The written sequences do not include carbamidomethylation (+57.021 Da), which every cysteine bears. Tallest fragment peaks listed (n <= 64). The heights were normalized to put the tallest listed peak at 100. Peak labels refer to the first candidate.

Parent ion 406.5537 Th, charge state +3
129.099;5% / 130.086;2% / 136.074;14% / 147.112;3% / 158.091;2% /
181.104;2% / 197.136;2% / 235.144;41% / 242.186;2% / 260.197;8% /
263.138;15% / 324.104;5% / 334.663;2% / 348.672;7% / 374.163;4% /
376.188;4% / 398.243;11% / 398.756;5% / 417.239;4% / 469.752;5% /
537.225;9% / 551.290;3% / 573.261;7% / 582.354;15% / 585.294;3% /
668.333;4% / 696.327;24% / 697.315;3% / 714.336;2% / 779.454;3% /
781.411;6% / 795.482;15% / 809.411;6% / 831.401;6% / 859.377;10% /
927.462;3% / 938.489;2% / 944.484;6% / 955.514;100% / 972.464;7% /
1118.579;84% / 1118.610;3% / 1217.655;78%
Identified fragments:
y1: 147.112
y2: 260.197
y5: 582.354
y7: 795.482
y7++: 398.243
y8: 955.514
y9: 1118.579
b2: 263.138
y1-NH3: 130.086
y2-H2O: 242.186
y8-NH3: 938.489
y8-NH3++: 469.752
a2: 235.144
internal YCGR: 537.225
imm Y: 136.074
Top hit: VYCGRPPQIK, 99%
Monoisotopic mass: 1216.6387 Da
Share of listed intensity explained: 60%
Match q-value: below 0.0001
Precursor neutral mass: 1216.639 Da

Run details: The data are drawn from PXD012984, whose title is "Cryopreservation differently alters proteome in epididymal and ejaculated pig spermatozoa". The sample is from Sus scrofa domesticus. Recorded for this sample: material: spermatozoa. The proteins had been digested by trypsin. The peptides were measured on TripleTOF 5600.